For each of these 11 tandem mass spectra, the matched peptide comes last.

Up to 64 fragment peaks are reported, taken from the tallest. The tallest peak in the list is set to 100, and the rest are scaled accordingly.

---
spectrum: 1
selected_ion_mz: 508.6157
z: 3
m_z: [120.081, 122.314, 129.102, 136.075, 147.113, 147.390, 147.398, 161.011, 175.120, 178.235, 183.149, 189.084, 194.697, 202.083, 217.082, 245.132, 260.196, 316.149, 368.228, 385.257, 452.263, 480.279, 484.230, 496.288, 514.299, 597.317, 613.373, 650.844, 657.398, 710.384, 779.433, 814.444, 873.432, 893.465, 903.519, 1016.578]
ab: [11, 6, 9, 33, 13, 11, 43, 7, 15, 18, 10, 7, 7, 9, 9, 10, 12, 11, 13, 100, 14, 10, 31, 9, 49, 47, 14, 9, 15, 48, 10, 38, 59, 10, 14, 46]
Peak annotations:
mz,ion
120.08,immonium F
175.12,y1+
202.08,internal-SN
368.23,y3-NH3+
385.26,y3+
484.23,b4+
496.29,y4-H2O+
514.30,y4+
597.32,b5+
613.37,y5+
710.38,y6-NH3+
814.44,y7+
893.47,b8-H2O+
Candidates, best first: {"AFHQLISNVEPLR": 0.99}

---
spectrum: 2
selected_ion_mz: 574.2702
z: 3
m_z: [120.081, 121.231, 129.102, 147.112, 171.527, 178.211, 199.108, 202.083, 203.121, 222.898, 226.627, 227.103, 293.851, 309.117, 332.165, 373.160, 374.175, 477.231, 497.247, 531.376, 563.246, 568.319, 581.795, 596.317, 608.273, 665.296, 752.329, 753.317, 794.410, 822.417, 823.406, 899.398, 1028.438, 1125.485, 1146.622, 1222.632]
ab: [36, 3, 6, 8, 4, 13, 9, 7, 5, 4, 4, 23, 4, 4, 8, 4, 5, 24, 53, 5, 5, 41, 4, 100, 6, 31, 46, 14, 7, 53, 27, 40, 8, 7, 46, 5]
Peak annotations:
mz,ion
120.08,immonium F
129.10,y1-H2O+
147.11,y1+
199.11,internal-PE-CO
202.08,internal-SN
227.10,internal-PE
477.23,y4+
497.25,b4+
563.25,y10++
568.32,a5+
596.32,b5+
608.27,y5+
665.30,y6+
752.33,y7+
822.42,b7+
899.40,y8+
1028.44,y9+
1125.49,y10+
Candidates, best first: {"RPENVPEFSGMSNEK": 0.99}

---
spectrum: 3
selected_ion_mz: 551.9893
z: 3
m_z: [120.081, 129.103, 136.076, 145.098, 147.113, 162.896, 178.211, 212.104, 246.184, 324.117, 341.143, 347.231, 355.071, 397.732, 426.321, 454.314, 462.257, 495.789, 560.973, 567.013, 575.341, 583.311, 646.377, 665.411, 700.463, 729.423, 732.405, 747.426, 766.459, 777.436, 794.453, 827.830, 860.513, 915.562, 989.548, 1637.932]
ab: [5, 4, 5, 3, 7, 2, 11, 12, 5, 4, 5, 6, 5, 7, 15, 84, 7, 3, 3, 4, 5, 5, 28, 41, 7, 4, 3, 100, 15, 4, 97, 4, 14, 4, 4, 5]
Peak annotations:
mz,ion
129.10,y1-H2O+
147.11,y1+
212.10,internal-PN
246.18,y2+
341.14,internal-PNE
347.23,y3+
397.73,b7++
426.32,a4+
454.31,b4+
462.26,y4+
495.79,b9-H2O++
575.34,y5+
646.38,y6+
665.41,b6+
729.42,y7-H2O+
747.43,y7+
766.46,a7+
777.44,b7-NH3+
794.45,b7+
860.51,y8+
989.55,y9+
Candidates, best first: {"RALLPNEITAIDTVK": 0.99}

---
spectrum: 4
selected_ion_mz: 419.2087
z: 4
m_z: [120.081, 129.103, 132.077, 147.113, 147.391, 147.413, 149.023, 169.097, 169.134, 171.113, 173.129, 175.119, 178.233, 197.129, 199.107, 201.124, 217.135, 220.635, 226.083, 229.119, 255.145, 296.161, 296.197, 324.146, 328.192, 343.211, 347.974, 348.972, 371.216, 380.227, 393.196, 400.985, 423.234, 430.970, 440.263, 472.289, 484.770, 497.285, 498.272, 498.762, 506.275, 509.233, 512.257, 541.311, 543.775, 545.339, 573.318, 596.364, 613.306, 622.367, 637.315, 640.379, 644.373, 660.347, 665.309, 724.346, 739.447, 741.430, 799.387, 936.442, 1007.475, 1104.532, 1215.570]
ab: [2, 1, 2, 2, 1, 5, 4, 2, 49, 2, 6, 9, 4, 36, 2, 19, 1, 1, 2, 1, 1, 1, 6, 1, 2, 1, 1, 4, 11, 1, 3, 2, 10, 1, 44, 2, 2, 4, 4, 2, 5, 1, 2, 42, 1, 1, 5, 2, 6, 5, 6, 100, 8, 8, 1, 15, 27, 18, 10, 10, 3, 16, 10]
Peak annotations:
mz,ion
175.12,y1+
328.19,b3+
512.26,y4+
613.31,y5+
665.31,y11-NH3++
799.39,y6+
936.44,y7+
1007.48,y8+
1104.53,y9+
1215.57,y10-NH3+
Candidates, best first: {"VDLNQPAHWTHAER": 0.90}

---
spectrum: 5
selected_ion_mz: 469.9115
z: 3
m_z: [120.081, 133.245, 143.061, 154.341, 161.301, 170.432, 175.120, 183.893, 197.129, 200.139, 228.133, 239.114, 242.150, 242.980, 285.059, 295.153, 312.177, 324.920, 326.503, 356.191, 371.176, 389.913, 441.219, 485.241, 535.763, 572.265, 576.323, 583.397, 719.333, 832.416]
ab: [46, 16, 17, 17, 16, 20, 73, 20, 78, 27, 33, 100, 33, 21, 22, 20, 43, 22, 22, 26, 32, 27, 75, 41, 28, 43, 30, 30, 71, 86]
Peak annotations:
mz,ion
120.08,immonium F
175.12,y1+
197.13,a2+
239.11,internal-TH
295.15,y2-NH3+
312.18,y2+
441.22,y3+
485.24,y7++
535.76,y8++
572.27,y4+
576.32,b5+
719.33,y5+
832.42,y6+
Candidates, best first: {"(-17.03)-QLLTHLFMEHR": 0.99}

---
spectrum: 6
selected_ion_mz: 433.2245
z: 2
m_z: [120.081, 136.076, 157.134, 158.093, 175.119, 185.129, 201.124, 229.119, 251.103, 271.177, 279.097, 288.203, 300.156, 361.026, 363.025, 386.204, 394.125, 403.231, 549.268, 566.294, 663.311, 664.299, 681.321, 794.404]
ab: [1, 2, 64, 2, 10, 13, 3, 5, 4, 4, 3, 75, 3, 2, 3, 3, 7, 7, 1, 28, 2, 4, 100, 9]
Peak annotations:
mz,ion
136.08,immonium Y
157.13,a2+
158.09,y1-NH3+
175.12,y1+
185.13,b2+
201.12,internal-LD-CO
229.12,internal-LD
251.10,internal-DY-CO
271.18,y2-NH3+
279.10,internal-DY
288.20,y2+
300.16,b3+
386.20,y3-NH3+
394.13,internal-DYD
403.23,y3+
549.27,y4-NH3+
566.29,y4+
663.31,y5-H2O+
664.30,y5-NH3+
681.32,y5+
794.40,y6+
Candidates, best first: {"ALDYDLR": 0.99}

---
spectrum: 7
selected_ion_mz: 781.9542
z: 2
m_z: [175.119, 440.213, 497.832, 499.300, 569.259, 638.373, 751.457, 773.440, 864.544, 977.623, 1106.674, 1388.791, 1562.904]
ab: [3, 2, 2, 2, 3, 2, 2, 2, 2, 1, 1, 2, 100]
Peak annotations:
mz,ion
175.12,y1+
440.21,b4+
497.83,y8++
499.30,y4+
569.26,b5+
638.37,y5-NH3+
751.46,y6-NH3+
773.44,p-NH3++
864.54,y7-NH3+
977.62,y8-NH3+
1106.67,y9-NH3+
1388.79,b12+
1562.90,p+
Candidates, best first: {"(-17.03)-QSLQELLIRPVQR": 0.90}

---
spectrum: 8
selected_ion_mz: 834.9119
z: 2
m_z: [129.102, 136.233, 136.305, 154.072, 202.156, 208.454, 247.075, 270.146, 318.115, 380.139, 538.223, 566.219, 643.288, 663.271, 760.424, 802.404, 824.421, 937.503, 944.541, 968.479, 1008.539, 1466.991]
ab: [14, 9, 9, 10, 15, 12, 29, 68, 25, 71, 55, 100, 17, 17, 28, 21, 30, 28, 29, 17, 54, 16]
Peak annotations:
mz,ion
129.10,y1-H2O+
247.08,b2+
318.12,b3+
760.42,y8-CH4SO+
824.42,y8+
937.50,y9+
944.54,y10-CH4SO+
1008.54,y10+
Candidates, best first: {"MDAETLALGTM(+15.99)IATSK": 0.90}

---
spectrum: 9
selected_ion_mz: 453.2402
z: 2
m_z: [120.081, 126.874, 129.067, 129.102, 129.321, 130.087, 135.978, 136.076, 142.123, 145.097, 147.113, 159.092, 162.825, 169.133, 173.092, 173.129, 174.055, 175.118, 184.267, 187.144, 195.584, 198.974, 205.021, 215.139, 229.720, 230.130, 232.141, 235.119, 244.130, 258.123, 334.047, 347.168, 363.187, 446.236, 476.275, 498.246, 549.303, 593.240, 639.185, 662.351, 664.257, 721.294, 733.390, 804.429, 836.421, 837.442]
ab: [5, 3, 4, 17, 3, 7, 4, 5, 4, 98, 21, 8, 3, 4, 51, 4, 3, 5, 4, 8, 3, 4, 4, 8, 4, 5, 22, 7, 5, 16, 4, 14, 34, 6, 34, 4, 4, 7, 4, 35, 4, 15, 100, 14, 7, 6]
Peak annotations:
mz,ion
129.10,y1-H2O+
130.09,y1-NH3+
145.10,a2+
147.11,y1+
159.09,immonium W
173.09,b2+
230.13,y4-NH3++
244.13,b3+
258.12,internal-AW
363.19,y3+
476.28,y4+
662.35,y5+
733.39,y6+
804.43,y7+
Candidates, best first: {"TAAWLSEK": 0.99}

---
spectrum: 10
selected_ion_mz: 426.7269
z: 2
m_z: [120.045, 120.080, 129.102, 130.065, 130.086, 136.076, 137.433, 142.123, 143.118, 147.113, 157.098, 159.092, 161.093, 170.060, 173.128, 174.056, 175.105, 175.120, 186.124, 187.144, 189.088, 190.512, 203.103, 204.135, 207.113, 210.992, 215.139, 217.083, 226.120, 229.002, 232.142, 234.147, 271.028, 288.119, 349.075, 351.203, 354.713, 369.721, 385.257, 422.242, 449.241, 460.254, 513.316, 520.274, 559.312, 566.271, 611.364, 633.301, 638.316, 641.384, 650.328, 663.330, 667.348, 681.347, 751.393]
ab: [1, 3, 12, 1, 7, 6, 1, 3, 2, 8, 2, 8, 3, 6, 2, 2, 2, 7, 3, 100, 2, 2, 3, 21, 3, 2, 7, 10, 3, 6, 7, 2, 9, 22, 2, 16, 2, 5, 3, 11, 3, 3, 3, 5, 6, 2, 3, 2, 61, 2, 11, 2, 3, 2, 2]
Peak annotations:
mz,ion
120.08,immonium F
129.10,y1-H2O+
130.09,y1-NH3+
147.11,y1+
186.12,y2-H2O+
187.14,a2+
189.09,internal-SE-CO
204.14,y2+
215.14,b2+
217.08,internal-SE
288.12,internal-SEA
351.20,y3+
422.24,y4+
638.32,y6+
751.39,y7+
Candidates, best first: {"TISEAFGK": 0.90}

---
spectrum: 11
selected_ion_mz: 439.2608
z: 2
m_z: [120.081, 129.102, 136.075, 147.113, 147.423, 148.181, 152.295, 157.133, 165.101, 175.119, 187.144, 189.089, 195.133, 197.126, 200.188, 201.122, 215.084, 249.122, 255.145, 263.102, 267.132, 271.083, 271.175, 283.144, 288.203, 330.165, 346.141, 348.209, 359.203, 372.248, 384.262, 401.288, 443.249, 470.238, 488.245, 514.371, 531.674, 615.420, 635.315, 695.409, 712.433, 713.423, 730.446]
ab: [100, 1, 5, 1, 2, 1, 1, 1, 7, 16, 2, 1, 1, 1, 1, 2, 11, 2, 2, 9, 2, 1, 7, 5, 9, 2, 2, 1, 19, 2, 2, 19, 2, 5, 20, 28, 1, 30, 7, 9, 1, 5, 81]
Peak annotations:
mz,ion
120.08,immonium F
175.12,y1+
249.12,b2+
271.18,y2-NH3+
288.20,y2+
330.17,internal-TDI
346.14,b3-H2O+
384.26,y3-NH3+
401.29,y3+
443.25,internal-TDII
514.37,y4+
712.43,y6-H2O+
713.42,y6-NH3+
730.45,y6+
Candidates, best first: {"FTDIILR": 0.95}

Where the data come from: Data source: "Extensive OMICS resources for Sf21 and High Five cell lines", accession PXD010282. Species listed for the study: Spodoptera frugiperda and Trichoplusia ni. The digesting enzyme was trypsin. Peaks come from MaxQuant's processed lists, in which most multiply charged fragments are given as 1+.